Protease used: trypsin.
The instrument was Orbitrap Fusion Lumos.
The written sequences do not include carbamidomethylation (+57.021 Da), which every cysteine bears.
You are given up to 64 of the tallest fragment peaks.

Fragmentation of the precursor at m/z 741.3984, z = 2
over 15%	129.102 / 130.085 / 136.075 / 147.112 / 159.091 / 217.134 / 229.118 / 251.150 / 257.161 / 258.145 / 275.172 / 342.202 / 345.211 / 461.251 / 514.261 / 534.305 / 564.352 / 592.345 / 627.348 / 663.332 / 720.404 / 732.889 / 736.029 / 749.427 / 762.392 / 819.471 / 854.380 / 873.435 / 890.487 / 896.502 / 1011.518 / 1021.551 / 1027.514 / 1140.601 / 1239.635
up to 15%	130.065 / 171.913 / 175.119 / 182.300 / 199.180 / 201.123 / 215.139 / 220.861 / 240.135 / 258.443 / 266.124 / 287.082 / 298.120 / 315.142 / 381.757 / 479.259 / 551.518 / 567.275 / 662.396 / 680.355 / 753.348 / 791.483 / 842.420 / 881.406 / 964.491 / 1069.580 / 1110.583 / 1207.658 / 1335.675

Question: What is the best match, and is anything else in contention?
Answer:
#1 LDILHQVAMWQK, 99%

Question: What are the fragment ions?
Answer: y1-H2O (129.10), y1-NH3 (130.09), y1 (147.11), W immonium (159.09), a2 (201.12), b2 (229.12), LH internal (251.15), y2-H2O (257.16), y2-NH3 (258.15), HQ internal (266.12), y2 (275.17), WQ internal (315.14), b3 (342.20), y3 (461.25), DILH internal (479.26), y8²⁺ (514.26), a5 (564.35), b5 (592.35), y10²⁺ (627.35), y5 (663.33), b6 (720.40), precursor-NH3²⁺ (732.89), y6 (762.39), a7 (791.48), b7 (819.47), y7-NH3 (873.44), b9 (1021.55), y8 (1027.51), y9 (1140.60)